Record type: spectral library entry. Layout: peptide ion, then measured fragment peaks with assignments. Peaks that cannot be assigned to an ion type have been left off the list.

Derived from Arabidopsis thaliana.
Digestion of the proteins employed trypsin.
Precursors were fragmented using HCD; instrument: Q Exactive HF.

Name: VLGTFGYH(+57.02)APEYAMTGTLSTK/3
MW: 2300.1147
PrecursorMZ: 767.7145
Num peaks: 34
104.053 8 imm. M
110.072 17 imm. H
120.081 12 imm. F
129.102 15 y_1-H2O
130.087 9 y_1-NH3
136.076 19 imm. Y
147.113 16 y_1
159.077 6 GT internal
171.113 4 LG internal
185.165 100 a_2
213.160 32 b_2
221.129 15 TF-CO internal
230.151 6 y_2-H2O
248.160 15 y_2
249.124 9 TF internal
266.124 4 H(+57.02)A internal
270.181 8 b_3
335.192 28 y_3
415.172 4 GYH(+57.02) internal
448.277 10 y_4
486.211 3 GYH(+57.02)A internal
549.327 5 y_5
562.242 3 FGYH(+57.02) internal
606.348 14 y_6
707.394 21 y_7
782.379 3 y_14^2
838.431 13 y_8
892.415 6 y_16^2
909.478 7 y_9
965.962 6 y_17^2
1035.983 9 y_19-H2O^2
1044.991 20 y_19^2
1298.624 9 y_12
1369.667 4 y_13
Confidence in the match: highly likely, 90%